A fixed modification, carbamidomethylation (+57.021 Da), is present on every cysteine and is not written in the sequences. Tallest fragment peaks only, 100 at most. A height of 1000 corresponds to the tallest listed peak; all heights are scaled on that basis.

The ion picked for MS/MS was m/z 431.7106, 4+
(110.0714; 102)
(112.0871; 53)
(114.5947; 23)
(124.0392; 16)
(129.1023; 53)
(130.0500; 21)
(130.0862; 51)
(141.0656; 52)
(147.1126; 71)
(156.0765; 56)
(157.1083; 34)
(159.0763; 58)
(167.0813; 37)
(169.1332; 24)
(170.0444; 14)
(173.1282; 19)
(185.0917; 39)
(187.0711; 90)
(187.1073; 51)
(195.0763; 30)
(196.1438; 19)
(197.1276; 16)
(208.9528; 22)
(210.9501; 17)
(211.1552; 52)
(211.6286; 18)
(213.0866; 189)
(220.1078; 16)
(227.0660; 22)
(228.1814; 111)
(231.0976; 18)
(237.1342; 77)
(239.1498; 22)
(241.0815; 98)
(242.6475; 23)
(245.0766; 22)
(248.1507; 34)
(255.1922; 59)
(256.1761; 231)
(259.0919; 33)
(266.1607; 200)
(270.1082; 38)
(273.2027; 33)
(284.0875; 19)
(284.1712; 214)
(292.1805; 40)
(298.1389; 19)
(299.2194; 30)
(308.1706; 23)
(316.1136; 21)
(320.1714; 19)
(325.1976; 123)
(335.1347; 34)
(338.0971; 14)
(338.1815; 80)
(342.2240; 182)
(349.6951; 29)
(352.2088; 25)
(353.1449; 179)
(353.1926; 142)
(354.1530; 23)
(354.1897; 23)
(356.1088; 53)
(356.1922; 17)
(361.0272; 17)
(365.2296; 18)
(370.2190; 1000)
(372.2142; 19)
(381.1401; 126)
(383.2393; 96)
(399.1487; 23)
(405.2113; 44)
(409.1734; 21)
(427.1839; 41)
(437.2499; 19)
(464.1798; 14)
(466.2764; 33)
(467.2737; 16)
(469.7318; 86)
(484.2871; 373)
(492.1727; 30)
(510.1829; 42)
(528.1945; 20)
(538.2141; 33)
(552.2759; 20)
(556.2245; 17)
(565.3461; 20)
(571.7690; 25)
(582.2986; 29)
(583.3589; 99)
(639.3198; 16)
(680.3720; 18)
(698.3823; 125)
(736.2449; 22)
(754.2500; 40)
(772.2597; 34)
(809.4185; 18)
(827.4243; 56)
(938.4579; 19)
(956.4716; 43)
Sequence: RVNPDGEEEDVTVHK
Reliability: 99%
Next best: none found
Chemical formula: C71H114N22O28
Theoretical neutral mass: 1722.8173 Da
Backbone bonds with an ion: 13 of 14
From protein: Cep170-like protein (CEP170P1, Q96L14)
Location: 279-293
Residues the ladder does not order: R1-V2
Labelled peaks: 370.2190 b3 | 484.2871 y4 | 256.1761 b2 | 284.1712 y2 | 266.1607 y2-H2O | 213.0866 int PD | 342.2240 a3 | 353.1926 b3-NH3 | 698.3823 y6 | 228.1814 a2 | 110.0714 immonium H | 583.3589 y5 | 241.0815 int EE-H2O | 383.2393 y3 | 187.0711 int GE | 469.7318 y8-H2O^2 | 338.1815 int TVH | 237.1342 int VH | 147.1126 y1 | 159.0763 int GE-CO | 827.4243 y7 | 129.1023 y1-H2O | 112.0871 immonium R-NH3 | 130.0862 y1-NH3 | 405.2113 y7-H2O^2 | 956.4716 y8 | 292.1805 y5^2 | 185.0917 int PD-CO | 270.1082 int PDG | 466.2764 y4-H2O | 259.0919 int EE | 349.6951 y6^2 | 582.2986 b5 | 352.2088 b3-H2O | 571.7690 y10^2 | 242.6475 y4^2 | 399.1487 int PDGE | 227.0660 int ED-H2O | 239.1498 b2-NH3 | 245.0766 int ED | 316.1136 int GEE | 528.1945 int PDGEE | 565.3461 y5-H2O | 320.1714 int TVH-H2O | 938.4579 y8-H2O | 437.2499 int VTVH | 231.0976 int EE-CO | 365.2296 y3-H2O | 680.3720 y6-H2O | 809.4185 y7-H2O | 467.2737 b4 | 639.3198 b6

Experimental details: The sample was taken from Homo sapiens. Fragmentation | HCD.